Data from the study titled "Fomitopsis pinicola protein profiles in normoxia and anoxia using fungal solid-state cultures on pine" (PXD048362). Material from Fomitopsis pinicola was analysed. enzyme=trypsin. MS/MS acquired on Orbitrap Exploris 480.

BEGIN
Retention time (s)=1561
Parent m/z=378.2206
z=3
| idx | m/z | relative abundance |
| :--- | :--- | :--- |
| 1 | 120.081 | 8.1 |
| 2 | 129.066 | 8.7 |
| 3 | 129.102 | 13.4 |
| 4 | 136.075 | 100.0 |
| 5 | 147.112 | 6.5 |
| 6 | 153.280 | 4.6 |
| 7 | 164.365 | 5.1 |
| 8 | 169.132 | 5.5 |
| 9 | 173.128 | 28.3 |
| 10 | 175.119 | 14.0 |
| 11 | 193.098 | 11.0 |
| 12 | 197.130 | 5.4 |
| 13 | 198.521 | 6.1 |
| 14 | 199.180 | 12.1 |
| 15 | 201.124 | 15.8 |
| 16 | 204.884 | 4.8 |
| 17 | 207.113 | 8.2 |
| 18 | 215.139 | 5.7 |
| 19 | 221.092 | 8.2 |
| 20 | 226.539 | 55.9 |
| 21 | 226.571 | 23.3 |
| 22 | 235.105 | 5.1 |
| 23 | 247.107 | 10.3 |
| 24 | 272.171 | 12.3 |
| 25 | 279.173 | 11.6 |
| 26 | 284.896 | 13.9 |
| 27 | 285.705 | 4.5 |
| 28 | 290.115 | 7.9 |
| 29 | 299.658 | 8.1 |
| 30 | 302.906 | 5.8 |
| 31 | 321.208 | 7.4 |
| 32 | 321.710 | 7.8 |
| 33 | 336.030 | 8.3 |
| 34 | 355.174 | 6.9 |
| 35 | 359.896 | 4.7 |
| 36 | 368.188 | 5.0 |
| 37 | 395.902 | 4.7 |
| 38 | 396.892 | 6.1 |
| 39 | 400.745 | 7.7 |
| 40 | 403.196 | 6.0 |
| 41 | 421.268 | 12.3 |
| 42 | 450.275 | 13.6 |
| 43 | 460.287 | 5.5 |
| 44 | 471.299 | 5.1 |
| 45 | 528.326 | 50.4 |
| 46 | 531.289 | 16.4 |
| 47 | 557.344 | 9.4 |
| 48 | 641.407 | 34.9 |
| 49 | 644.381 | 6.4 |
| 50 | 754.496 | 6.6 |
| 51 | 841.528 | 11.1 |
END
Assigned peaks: 175.12 y1, 272.17 y2, 471.30 y4, 528.33 y5, 641.41 y6, 321.21 y6^2, 754.50 y7, 841.53 y8, 421.27 y8^2, 129.07 b2, 136.08 imm Y
Match: AGYSLIGAKPR (near certain)
PTMs: none
Calculated mass: 1131.6400 Da
Error: -0.1 ppm
Intensity explained: 39%
Backbone bonds with an ion: 8 of 10